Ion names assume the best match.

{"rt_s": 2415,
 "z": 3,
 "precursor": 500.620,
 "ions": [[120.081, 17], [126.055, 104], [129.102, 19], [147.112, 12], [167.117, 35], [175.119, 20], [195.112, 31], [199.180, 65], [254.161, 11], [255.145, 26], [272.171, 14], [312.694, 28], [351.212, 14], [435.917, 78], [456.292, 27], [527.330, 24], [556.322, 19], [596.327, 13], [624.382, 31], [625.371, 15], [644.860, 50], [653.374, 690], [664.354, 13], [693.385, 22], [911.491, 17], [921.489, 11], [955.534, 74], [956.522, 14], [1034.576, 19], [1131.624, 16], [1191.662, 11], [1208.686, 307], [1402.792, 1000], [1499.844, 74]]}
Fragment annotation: 1402.792 y13, 653.374 y12^2, 1208.686 y11, 435.917 y12^3, 1499.844 prec, 955.534 y9, 644.860 y12-NH3^2, 167.117 a2, 624.382 y6, 195.112 b2, 312.694 y6^2, 456.292 y4, 255.145 y2-NH3, 527.330 y5, 693.385 y13-NH3^2, 175.119 y1, 556.322 y10^2, 120.081 F immonium, 351.212 PPR internal, 272.171 y2, 254.161 y2-H2O, 1191.662 y11-NH3
Rank 1: PPPPRPFSPAALPR [near certain]
Mods: none
Chemical formula: C71H110N20O16
Calculated mass: 1498.8409 Da
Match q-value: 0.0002
Source protein: CREG-like beta-barrel domain-containing protein (SMACR_05242, A0A8S8ZVR1)
Protein positions: 220-233
Residues the ladder does not order: P6-S8, A11-L12

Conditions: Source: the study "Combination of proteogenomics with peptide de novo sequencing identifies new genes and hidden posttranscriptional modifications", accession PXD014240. Sample origin: Sordaria macrospora. The protein sample was treated with trypsin for digestion.